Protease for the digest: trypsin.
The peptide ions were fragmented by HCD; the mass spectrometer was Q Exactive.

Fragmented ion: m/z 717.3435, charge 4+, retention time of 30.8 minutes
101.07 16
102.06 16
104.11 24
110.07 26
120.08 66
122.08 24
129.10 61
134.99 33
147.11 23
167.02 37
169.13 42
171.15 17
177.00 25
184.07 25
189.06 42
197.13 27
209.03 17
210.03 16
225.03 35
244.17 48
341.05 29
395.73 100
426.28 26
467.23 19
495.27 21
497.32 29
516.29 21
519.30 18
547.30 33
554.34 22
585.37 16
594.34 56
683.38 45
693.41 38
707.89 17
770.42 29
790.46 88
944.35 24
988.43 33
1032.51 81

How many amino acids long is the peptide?
26 amino acid residues.

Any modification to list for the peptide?
The answer is no.

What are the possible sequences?
1. RVAVAGESFDPEKEDDDDTPVVNHPK | 0.99

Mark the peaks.
102.06 imm E, 110.07 imm H, 120.08 b2-NH3²⁺, 129.10 y1-H2O, 147.11 y1, 169.13 int. PV-CO, 197.13 int. PV, 244.17 y2, 395.73 y7²⁺, 426.28 b4, 495.27 y4, 497.32 b5, 547.30 int. PVVNH, 554.34 b6, 594.34 y5, 683.38 b7, 693.41 y6, 770.42 b8, 790.46 y7, 988.43 b18²⁺, 1032.51 b10